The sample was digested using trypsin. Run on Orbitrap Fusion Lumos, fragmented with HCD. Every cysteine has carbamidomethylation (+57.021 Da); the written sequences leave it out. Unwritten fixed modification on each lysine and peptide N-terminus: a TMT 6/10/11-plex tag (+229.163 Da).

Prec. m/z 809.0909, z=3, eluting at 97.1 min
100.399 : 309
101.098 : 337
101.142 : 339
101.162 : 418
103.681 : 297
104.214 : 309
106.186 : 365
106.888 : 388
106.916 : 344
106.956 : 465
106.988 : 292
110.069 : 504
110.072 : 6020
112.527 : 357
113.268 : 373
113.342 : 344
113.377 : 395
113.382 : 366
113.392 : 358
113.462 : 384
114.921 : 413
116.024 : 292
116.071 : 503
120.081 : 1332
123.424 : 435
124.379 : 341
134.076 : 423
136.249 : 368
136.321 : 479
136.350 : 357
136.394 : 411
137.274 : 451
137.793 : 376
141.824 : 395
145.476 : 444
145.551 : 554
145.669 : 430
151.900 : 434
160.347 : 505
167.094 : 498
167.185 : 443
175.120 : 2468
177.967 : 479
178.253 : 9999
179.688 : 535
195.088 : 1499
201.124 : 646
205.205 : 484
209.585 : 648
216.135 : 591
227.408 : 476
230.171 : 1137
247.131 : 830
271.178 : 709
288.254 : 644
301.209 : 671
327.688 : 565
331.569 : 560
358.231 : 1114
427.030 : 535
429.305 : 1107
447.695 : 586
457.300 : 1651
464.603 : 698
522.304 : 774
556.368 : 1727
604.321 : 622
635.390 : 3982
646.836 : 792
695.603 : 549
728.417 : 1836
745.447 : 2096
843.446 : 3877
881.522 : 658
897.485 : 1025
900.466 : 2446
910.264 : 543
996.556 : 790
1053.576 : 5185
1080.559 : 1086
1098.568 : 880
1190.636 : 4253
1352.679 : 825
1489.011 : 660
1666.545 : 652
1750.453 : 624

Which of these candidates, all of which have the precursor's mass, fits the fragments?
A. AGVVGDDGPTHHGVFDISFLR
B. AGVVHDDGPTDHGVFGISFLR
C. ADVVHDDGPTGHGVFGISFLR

Answer: A, AGVVGDDGPTHHGVFDISFLR. Series b and y, matched ions: 15 for A, 7 for B and 4 for C.

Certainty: very strong
Peak identities:
- imm. H, 110.072
- imm. F, 120.081
- HG-28 internal, 167.094
- y1, 175.120
- HG internal, 195.088
- IS internal, 201.124
- intact tag, 230.171
- y2-17, 271.178
- b1, 301.209
- b2, 358.231
- a3, 429.305
- b3, 457.300
- y4, 522.304
- b4, 556.368
- y5, 635.390
- b6, 728.417
- b7, 843.446
- y7, 897.485
- b8, 900.466
- y8, 996.556
- y9, 1053.576
- b10-18, 1080.559
- b10, 1098.568
- y10, 1190.636